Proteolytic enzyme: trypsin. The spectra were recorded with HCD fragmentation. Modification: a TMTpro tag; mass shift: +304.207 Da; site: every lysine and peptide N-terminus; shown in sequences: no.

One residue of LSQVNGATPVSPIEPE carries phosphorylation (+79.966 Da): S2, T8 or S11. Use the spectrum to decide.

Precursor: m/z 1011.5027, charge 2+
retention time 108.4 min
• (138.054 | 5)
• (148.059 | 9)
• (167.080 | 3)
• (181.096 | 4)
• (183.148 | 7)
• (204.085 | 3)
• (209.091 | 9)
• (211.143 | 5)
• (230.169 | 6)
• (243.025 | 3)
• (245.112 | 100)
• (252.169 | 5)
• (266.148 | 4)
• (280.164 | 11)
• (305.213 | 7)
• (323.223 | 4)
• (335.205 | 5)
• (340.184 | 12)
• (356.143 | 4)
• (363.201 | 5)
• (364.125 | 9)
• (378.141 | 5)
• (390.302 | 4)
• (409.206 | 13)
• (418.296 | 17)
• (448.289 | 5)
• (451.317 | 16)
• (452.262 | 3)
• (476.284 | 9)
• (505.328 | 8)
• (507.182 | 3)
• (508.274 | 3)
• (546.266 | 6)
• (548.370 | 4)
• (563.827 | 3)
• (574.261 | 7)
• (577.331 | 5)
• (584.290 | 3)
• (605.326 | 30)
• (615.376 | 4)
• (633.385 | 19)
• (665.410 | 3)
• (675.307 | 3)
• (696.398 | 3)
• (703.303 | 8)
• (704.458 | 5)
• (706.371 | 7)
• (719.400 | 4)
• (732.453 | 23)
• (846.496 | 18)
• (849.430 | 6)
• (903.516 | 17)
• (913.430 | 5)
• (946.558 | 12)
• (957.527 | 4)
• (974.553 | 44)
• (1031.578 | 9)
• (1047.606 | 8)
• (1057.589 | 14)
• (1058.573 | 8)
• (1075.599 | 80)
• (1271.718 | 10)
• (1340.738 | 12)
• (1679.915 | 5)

The position is S11, as in LSQVNGATPVS[Phospho]PIEPE. For b8 at 1075.599 and b10 at 1271.718, S11 gives a match and placement on T8 gives none. Ion evidence (b4 at 732.453, b7 at 974.553 and b8 at 1075.599) fits S11, not S2.

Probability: 99%
Interpreted peaks: 148.06 (y1), 183.15 (int. PI-CO), 211.14 (int. PI), 245.11 (y2), 305.21 (cleaved tag), 340.18 (int. PIE), 356.14 (y3-H2O), 364.13 (int. PVS[Phospho]), 378.14 (int. S[Phospho]PI), 390.30 (a1), 418.30 (b1), 505.33 (b2), 507.18 (int. S[Phospho]PIE), 574.26 (int. PVS[Phospho]PI), 584.29 (y5), 615.38 (b3-H2O), 633.39 (b3), 703.30 (int. PVS[Phospho]PIE), 704.46 (a4), 732.45 (b4), 846.50 (b5), 849.43 (y8-H3PO4), 903.52 (b6), 946.56 (a7), 957.53 (b7-NH3), 974.55 (b7), 1047.61 (a8), 1057.59 (b8-H2O), 1058.57 (b8-NH3), 1075.60 (b8), 1271.72 (b10), 1340.74 (b11-H3PO4), 1679.92 (b14-H3PO4)